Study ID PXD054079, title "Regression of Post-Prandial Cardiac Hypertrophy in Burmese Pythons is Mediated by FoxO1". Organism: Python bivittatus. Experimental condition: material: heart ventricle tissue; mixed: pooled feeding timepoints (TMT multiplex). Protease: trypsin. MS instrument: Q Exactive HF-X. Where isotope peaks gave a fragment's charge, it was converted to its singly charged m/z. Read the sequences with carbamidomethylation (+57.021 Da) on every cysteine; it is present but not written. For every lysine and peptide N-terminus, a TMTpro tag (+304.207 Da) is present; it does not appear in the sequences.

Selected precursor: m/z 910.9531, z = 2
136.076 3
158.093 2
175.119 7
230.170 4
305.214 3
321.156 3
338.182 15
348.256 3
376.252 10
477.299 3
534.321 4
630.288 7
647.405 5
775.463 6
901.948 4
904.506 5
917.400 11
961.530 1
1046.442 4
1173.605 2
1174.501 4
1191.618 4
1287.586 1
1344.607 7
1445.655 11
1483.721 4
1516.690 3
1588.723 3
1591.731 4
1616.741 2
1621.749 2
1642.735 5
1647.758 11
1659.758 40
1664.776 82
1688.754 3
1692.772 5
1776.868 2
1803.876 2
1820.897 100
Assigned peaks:
175.12,y1
338.18,y2
630.29,y4
917.40,y7
1046.44,y8
1174.50,y9
1287.59,y10
1344.61,y11
1445.66,y12
376.25,b1
477.30,b2
534.32,b3
647.41,b4
775.46,b5
904.51,b6
961.53,b7
1191.62,b9
1483.72,b11
158.09,y1-17
321.16,y2-17
1173.61,b9-18
348.26,a1
901.95,prec-18^2
1820.90,prec
136.08,Imm-Y
305.21,whole tag
Best match: ATGLQEGTEYEYR, probability 99%
Molecular formula: C73[13C]7H122N18[15N]2O28; Calculated mass: 1819.8913 Da; Precursor mass error: +0.2 ppm; Share of listed intensity explained: 58%; Bonds covered: 10 of 12; Protein's organism: Python bivittatus; Neutral mass: 1819.892 Da